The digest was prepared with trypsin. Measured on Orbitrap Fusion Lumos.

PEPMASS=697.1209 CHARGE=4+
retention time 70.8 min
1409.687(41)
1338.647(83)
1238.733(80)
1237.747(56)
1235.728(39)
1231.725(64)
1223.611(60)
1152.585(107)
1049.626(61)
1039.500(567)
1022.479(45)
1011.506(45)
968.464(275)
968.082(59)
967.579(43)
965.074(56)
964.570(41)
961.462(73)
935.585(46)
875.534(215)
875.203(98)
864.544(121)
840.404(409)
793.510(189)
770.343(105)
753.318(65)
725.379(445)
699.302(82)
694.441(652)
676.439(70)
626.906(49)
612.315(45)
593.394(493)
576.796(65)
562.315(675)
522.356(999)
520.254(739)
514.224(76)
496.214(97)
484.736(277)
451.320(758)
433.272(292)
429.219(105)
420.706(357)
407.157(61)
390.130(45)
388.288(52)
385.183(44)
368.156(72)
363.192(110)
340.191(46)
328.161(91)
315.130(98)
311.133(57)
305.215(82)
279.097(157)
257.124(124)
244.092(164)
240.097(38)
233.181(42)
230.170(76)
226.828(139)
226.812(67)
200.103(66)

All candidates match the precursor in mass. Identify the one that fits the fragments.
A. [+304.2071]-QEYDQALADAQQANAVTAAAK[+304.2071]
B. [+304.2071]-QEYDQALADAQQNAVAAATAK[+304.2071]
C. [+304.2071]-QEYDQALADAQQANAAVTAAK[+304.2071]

Option C.

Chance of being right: 99%
Labelled peaks: y1 +K[+304.2071] 451.320; y2 +A 522.356; y3 +A 593.394; y4 +T 694.441; y5 +V 793.510; y6 +A 864.544; y7 +A 935.585; y8 +N 1049.626; b1 +[+304.2071]-Q 433.272; b2 +E 562.315; b3 +Y 725.379; b4 +D 840.404; b5 +Q 968.464; b6 +A 1039.500; b7 +L 1152.585; b8 +A 1223.611; b9 +D 1338.647; b10 +A 1409.687; b6-NH3 1022.479; a6 1011.506; internal QA 200.103; internal DQ 244.092; internal QQ 257.124; internal YD 279.097; internal DQA 315.130; internal AQQ 328.161; internal QANA 385.183; internal YDQ 407.157; whole tag 305.215